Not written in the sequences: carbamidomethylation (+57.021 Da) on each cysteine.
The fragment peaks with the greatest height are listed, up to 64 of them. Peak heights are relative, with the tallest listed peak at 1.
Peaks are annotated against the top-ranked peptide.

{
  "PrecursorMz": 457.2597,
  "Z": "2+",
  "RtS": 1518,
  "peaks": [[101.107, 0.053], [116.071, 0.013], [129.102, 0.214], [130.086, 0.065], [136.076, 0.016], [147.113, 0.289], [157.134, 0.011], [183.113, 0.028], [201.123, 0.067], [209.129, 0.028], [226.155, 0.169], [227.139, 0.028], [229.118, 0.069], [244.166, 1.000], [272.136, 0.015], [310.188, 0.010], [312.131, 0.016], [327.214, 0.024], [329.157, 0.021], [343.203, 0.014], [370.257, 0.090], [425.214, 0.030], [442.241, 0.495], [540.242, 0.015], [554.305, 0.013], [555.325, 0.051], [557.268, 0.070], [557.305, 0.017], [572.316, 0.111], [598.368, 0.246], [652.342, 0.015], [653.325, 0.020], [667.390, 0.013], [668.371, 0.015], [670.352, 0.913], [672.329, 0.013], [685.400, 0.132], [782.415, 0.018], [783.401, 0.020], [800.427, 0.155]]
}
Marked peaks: y1 (147.11), y2 (244.17), y5 (572.32), y6 (685.40), y6 2+ (343.20), y7 (800.43), b2 (229.12), b5 (555.33), b6 (670.35), y1-H2O (129.10), y1-NH3 (130.09), y2-H2O (226.16), y2-NH3 (227.14), y5-H2O (554.31), y6-H2O (667.39), y6-NH3 (668.37), y7-H2O (782.42), y7-NH3 (783.40), b6-H2O (652.34), b6-NH3 (653.33), a2 (201.12), internal RD (272.14), internal IGR (327.21), internal GRD (329.16), internal DIGR (442.24), immonium K (101.11)
Top hit: LDIGRDPK (secure)
Bonds covered: 6 of 7 | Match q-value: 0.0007 | Observed mass: 912.505 Da | Residues whose order the peaks leave open: G4-R5

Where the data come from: Organism of origin: Mus musculus. Aged female mice were fed a high-fat diet with angiotensin II infusion to model HFpEF, then treated with semaglutide, vehicle or pair feeding, and compared with chow controls. Left ventricle and plasma proteomes were measured. Proteins from plasma digested with trypsin, peptides fractionated offline (Dionex Ultimate 3000), separated by Easy-nLC 1200 and measured on Orbitrap Exploris 480 or Q Exactive HF; DDA library runs, DIA for samples. Recorded for this sample: material: blood plasma. Peptides were produced with trypsin as the protease. MS2 fragmentation method: HCD.